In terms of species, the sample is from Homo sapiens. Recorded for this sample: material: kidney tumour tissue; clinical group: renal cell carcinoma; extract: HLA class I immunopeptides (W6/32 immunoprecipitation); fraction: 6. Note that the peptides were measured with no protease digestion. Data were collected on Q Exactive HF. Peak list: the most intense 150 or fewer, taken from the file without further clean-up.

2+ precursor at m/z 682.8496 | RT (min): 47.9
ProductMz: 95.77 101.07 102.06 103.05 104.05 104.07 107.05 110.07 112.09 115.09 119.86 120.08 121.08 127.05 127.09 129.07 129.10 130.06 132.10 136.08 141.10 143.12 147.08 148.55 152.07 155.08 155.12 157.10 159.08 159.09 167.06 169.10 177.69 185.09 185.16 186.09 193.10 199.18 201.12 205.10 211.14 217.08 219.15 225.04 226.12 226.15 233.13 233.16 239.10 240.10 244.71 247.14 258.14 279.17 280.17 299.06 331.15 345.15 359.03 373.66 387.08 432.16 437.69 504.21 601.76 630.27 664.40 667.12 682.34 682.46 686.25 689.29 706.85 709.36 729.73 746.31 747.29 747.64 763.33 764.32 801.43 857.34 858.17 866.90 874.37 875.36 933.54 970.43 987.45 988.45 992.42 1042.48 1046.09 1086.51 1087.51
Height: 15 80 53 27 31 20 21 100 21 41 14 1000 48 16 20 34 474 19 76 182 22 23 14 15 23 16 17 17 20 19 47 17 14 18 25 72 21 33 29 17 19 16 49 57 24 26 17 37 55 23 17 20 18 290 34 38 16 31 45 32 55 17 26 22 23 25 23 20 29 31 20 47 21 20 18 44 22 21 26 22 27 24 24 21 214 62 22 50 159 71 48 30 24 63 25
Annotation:
y1 +L 132.10
y2 +F 279.17
b2 +KE 258.14
b4 +MD 504.21
b6 +NA 689.29
b6²⁺ 345.15
b7 +G 746.31
b7²⁺ 373.66
b8 +Q 874.37
b8²⁺ 437.69
b9 +L 987.45
b10 +V 1086.51
b8-NH3 857.34
b9-NH3 970.43
int AG 129.07
int NA 186.09
int VF-CO 219.15
int VF 247.14
immonium Q 101.07
immonium E 102.06
immonium M 104.05
immonium F 120.08
immonium F+i 121.08
y2+i 280.17
b8+i 875.36
b9+i 988.45
b10+i 1087.51
Matches:
1. KEMDNAGQLVFL (confidence 99%)
Modifications: none
Chemical formula: C60H97N15O19S
Mass error: +3.0 ppm
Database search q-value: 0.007
Protein: Palmitoyl-protein thioesterase 1 (PPT1, P50897)